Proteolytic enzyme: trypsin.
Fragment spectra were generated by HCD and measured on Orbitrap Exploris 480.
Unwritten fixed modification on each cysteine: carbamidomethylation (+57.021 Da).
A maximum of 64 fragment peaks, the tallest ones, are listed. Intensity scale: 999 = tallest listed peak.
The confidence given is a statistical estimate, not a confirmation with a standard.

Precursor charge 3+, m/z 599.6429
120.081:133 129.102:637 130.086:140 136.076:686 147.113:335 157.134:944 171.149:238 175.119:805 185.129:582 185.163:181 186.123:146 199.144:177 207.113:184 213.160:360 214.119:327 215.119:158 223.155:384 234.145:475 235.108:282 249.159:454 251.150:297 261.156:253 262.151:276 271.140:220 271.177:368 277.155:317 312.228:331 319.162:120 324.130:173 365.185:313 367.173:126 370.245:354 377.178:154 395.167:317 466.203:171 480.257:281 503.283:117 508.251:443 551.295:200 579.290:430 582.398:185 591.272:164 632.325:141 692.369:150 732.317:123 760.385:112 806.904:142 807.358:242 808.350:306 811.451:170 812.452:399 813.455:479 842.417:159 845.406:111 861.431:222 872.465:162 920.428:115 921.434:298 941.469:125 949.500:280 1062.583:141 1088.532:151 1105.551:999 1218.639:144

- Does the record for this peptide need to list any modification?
  No modification to report.

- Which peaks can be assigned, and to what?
  F immonium = 120.08 | y1-H2O = 129.10 | y1-NH3 = 130.09 | y1 = 147.11 | a2 = 157.13 | b2 = 185.13 | y2 = 261.16 | int. GEH = 324.13 | int. AGEH = 395.17 | y4 = 503.28 | a6 = 551.30 | b6 = 579.29 | y5 = 632.33 | b7 = 692.37 | int. PFTQEE = 732.32 | y6 = 760.39 | y14^2 = 806.90 | y15^2 = 842.42 | y7 = 861.43 | y9-NH3 = 1088.53 | y9 = 1105.55 | y10 = 1218.64

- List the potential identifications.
  LAAGEHLPFTQEELNK (high)

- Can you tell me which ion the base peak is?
  The peak at m/z 1105.551 belongs to y9, i.e. the last 9 residues (PFTQEELNK), charge 1+.

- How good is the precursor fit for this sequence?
  Taking 599.6441 as the calculated m/z, the error equals -2.0 ppm.

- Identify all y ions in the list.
  y1, y2, y4, y5, y6, y7, y9, y10, y14 and y15.

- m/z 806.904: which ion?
  m/z 806.904 is assigned as y14^2, that is, the last 14 residues (AGEHLPFTQEELNK), charge 2+.